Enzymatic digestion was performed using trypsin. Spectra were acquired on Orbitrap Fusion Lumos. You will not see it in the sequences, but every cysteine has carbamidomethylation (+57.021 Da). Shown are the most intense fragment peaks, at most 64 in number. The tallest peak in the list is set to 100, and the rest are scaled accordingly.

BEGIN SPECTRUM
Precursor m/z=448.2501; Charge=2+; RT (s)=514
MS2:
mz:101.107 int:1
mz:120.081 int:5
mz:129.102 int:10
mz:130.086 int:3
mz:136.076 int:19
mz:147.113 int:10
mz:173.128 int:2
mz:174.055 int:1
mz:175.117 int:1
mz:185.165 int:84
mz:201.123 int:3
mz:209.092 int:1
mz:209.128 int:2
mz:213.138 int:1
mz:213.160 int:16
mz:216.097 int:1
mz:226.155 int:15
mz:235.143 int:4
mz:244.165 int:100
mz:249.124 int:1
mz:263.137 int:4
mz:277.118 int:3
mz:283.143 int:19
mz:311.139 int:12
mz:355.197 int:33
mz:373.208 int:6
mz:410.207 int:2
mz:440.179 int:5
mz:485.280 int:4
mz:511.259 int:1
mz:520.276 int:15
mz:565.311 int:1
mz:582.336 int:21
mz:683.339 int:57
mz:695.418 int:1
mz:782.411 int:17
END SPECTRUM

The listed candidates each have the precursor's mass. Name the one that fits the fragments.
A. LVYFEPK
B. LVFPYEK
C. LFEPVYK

A - LVYFEPK. The counts of b and y ions that match are 7 for A, 4 for B and 2 for C.

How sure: 0.99
Fragment annotation: Imm-K = 101.107, Imm-F = 120.081, y1-H2O = 129.102, y1-NH3 = 130.086, Imm-Y = 136.076, y1 = 147.113, a2 = 185.165, b2 = 213.160, y2-H2O = 226.155, VY-CO internal = 235.143, y2 = 244.165, FE-CO internal = 249.124, VY internal = 263.137, FE internal = 277.118, YF-CO internal = 283.143, YF internal = 311.139, y3-H2O = 355.197, y3 = 373.208, VYF internal = 410.207, YFE internal = 440.179, y4 = 520.276, y5 = 683.339, y6 = 782.411